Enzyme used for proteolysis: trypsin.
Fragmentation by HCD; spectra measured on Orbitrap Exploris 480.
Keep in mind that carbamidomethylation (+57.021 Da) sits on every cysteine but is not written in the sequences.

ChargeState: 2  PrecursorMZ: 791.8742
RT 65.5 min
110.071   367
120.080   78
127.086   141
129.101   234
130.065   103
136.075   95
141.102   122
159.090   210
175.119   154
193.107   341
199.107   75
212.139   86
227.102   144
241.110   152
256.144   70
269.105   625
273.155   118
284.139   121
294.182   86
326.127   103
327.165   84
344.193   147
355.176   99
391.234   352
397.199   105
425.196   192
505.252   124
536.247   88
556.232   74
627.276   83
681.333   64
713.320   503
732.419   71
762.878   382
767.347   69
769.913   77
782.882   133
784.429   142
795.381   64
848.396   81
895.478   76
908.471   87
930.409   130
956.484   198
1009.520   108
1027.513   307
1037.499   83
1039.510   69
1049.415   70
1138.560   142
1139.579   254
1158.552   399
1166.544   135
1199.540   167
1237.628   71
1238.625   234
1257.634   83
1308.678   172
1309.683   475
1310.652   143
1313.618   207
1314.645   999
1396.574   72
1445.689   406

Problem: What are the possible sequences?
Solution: HMGVMAGDIYSVFR - secure

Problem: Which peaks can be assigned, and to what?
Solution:
1314.645  y12
269.105  b2
1445.689  y13
1158.552  y10
110.071  immonium H
1027.513  y9
956.484  y8
425.196  b4
175.119  y1
241.110  a2
784.429  y6
782.882  p-H2O^2+
505.252  y9-H2O^2+
1009.520  y9-H2O
397.199  a4
326.127  b3
136.075  immonium Y
1257.634  y11
627.276  b6
120.080  immonium F
556.232  b5

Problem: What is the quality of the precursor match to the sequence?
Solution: Computed m/z 791.8789, giving -5.9 ppm error.

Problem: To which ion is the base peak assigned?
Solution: The ion y12 accounts for m/z 1314.645: the last 12 residues (GVMAGDIYSVFR), charge 1+.

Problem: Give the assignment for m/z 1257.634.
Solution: The signal at m/z 1257.634 corresponds to y11, namely the last 11 residues (VMAGDIYSVFR), charge 1+.

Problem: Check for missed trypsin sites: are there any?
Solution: Zero.